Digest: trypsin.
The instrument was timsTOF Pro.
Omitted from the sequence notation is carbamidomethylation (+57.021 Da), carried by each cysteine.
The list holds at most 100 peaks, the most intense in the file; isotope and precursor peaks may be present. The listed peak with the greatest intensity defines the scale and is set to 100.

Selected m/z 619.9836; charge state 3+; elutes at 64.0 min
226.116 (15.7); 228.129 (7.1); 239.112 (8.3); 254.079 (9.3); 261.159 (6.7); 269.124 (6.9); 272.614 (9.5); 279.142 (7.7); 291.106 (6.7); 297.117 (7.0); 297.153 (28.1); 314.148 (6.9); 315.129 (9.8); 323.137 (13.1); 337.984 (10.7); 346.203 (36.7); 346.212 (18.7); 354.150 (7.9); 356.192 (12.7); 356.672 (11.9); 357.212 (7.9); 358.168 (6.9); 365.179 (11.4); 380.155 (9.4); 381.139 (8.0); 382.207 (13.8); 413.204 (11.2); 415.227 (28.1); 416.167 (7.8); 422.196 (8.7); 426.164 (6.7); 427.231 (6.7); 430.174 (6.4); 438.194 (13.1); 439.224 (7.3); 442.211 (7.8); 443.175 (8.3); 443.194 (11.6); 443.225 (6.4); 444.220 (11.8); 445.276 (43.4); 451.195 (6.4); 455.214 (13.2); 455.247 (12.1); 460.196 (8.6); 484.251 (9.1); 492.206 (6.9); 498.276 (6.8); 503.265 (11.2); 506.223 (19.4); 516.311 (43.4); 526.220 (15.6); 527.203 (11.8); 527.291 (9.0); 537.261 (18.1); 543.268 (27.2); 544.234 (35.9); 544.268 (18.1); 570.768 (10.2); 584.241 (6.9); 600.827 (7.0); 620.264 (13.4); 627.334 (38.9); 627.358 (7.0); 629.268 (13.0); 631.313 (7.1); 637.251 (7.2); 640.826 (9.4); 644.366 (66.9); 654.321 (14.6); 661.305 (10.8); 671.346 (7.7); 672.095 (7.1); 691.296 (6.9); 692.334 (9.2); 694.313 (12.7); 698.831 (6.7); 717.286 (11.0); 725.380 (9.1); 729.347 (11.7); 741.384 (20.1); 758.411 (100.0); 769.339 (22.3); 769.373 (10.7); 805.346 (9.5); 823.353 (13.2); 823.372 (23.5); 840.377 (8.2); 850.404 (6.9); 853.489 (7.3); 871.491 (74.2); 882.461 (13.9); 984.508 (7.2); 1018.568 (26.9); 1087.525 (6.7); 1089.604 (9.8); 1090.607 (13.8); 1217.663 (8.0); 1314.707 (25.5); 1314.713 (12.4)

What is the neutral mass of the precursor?
By the relation M = (m/z − 1.00728) × 3, M is 1856.929 Da.

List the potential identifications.
  GEQQTPQAFLNQAVAGAK [0.99]

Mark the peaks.
- 758.411: y8
- 871.491: y9
- 644.366: y7
- 445.276: y5
- 516.311: y6
- 627.334: y7-NH3
- 544.234: b5
- 297.153: internal-PQA
- 1018.568: y10
- 769.339: b7
- 741.384: y8-NH3
- 346.212: y4
- 226.116: internal-PQ
- 526.220: b5-H2O
- 823.353: b8-NH3
- 356.192: internal-LNQ
- 1314.713: y13
- 444.220: internal-PQAF
- 527.203: b5-NH3
- 443.194: b4
- 315.129: b3
- 1089.604: y11
- 840.377: b8
- 1217.663: y12
- 671.346: internal-PQAFLN
- 297.117: b3-H2O
- 600.827: y12-NH3(2+)
- 358.168: internal-QQT
- 261.159: internal-FL
- 426.164: b4-NH3
- 427.231: internal-LNQA

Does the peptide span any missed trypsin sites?
Zero missed sites.